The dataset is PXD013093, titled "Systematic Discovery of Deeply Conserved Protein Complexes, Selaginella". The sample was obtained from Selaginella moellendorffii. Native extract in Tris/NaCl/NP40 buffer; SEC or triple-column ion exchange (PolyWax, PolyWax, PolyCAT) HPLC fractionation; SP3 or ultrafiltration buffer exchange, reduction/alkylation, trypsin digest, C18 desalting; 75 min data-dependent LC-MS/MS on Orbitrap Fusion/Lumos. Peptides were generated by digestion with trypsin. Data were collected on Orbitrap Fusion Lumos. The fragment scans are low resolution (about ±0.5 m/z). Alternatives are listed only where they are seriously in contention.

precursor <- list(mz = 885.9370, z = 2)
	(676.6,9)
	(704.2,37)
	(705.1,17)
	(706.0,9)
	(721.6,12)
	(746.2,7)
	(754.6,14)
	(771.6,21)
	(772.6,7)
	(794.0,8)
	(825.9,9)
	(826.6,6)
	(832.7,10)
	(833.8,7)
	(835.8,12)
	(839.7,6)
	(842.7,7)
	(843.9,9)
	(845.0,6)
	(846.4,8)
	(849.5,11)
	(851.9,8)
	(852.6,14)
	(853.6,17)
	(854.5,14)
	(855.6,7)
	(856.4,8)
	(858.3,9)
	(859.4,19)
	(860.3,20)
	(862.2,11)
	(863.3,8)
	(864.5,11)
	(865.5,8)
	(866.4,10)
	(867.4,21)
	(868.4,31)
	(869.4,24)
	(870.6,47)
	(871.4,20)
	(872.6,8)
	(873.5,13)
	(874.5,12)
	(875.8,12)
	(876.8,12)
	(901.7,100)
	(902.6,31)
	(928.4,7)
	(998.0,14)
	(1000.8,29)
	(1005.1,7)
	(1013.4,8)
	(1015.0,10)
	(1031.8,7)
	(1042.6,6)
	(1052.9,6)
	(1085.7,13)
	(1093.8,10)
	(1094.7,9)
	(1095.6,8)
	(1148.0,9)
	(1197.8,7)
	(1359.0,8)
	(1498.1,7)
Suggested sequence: DVVVDNEVPQEAAMVR
Estimated confidence: highly likely, 90%
Other candidates: none found
Mods: none; Formula: C74H123N21O27S; Monoisotopic mass: 1769.8618 Da; Mass error: -1.3 ppm; Intensity explained: 35%; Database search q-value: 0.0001
Peak assignments:
y6 676.6
b7-NH3 754.6
b7 771.6
b7 13C 772.6
a8 842.7
b8-H2O 852.6
b8-NH3 853.6
b8 870.6
y8 901.7
y8 13C 902.6
y9 1000.8
y12 1359.0
b14 1498.1